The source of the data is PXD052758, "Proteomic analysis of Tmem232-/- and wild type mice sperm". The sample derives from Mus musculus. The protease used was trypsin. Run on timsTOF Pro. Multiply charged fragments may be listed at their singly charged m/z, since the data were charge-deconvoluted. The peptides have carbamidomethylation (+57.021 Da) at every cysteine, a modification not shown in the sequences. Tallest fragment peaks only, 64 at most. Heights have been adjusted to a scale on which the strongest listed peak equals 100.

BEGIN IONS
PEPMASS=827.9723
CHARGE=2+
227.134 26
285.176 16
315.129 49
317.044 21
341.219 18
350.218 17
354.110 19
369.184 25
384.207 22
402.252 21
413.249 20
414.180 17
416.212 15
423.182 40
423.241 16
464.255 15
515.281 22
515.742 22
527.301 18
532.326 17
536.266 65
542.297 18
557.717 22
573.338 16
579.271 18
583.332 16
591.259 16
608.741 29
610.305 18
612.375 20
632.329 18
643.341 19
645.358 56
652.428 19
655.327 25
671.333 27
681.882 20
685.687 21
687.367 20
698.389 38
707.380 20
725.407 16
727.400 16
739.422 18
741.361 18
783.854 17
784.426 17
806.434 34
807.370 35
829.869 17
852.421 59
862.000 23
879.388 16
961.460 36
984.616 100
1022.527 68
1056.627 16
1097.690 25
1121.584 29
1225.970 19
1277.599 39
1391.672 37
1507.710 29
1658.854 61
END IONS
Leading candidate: AVSEGNLLLLNEALAK [90%]
Calculated monoisotopic mass: 1653.9301 Da
Backbone bonds with an ion: 4 of 15
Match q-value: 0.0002
Measured neutral mass: 1653.930 Da
Order taken from the database: A1-N6, N11-K16
Peak annotations: [(643.341, "a7"), (645.358, "y6"), (671.333, "b7"), (784.426, "b8"), (984.616, "y9"), (1097.690, "y10")]